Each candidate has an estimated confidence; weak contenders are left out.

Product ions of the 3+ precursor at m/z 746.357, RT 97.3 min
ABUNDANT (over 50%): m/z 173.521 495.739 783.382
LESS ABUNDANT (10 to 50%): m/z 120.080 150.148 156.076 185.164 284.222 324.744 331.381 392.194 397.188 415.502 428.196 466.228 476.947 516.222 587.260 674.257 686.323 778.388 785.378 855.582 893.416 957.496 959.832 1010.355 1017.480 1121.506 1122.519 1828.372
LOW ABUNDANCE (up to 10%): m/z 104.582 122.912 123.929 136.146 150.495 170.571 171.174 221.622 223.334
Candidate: LPGC[+57.0215]PPGVDPMVSFPVALSC[+57.0215]H
ID confidence: 99%
Next best: none
Chemical formula: C99H153N25O28S3; Share of listed intensity explained: 48%; Cleavages seen: 10 of 20; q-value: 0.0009; Neutral mass: 2236.049 Da; Cleavage: one end was not made by the enzyme; Stretches of unproven order: L1-C4, P5-V8, P10-M11, S13-F14, L18-C20
Fragment matches:
156.076,y1
516.222,y4
587.260,y5
686.323,y6
783.382,y7
392.194,y7 2+
1017.480,y9
428.196,b4
778.388,b8
893.416,b9
1121.506,b11
466.228,PPGVD internal
120.080,imm. F
1122.519,b11 isotope

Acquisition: The sample derives from Equus caballus. Sample details: material: pregnant mare serum gonadotropin product; product: company C. Cleavage enzyme: trypsin. Instrument: Q Exactive.